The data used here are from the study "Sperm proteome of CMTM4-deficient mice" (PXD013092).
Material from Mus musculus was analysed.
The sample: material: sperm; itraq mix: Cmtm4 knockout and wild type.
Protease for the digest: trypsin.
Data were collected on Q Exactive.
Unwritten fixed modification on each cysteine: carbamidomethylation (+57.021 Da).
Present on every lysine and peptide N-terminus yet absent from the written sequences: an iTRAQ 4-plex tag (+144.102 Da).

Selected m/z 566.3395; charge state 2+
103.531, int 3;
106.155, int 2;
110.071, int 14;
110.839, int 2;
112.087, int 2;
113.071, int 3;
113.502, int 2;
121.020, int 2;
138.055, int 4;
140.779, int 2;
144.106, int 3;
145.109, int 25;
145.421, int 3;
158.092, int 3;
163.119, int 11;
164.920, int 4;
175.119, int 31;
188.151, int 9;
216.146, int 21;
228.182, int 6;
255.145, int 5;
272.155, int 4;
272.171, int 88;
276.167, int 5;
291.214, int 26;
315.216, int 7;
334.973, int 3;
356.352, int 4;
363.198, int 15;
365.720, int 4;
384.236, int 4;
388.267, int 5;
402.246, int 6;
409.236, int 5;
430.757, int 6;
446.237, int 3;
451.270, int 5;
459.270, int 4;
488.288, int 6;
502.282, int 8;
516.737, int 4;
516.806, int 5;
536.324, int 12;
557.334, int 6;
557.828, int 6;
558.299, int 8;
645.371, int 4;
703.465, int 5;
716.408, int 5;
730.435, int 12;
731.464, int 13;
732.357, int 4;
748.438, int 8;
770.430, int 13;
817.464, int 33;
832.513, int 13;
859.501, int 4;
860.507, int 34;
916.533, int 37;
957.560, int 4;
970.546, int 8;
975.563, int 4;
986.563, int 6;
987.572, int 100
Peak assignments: 175.119 [y1 +R]; 272.171 [y2 +P]; 730.435 [y5 +GKE]; 365.720 [y5++]; 817.464 [y6 +S]; 409.236 [y6++]; 916.533 [y7 +V]; 216.146 [b1 +A]; 315.216 [b2 +V]; 402.246 [b3 +S]; 459.270 [b4 +G]; 731.464 [b5 +K]; 860.507 [b6 +E]; 430.757 [b6++]; 957.560 [b7 +P]; 158.092 [y1-NH3]; 255.145 [y2-NH3]; 384.236 [b3-H2O]; 188.151 [a1]; 703.465 [a5]; 832.513 [a6]; 557.334 [parent-H2O++]; 557.828 [parent-NH3++]; 112.087 [imm. R-NH3]; 145.109 [intact tag]
Peptide call: AVSGKEPR, probability 99%
Mass error: -0.6 ppm
Intensity explained: 53%
Cleavages seen: 7 of 7
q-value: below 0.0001
Measured neutral mass: 1130.664 Da
Residues whose order the peaks leave open: none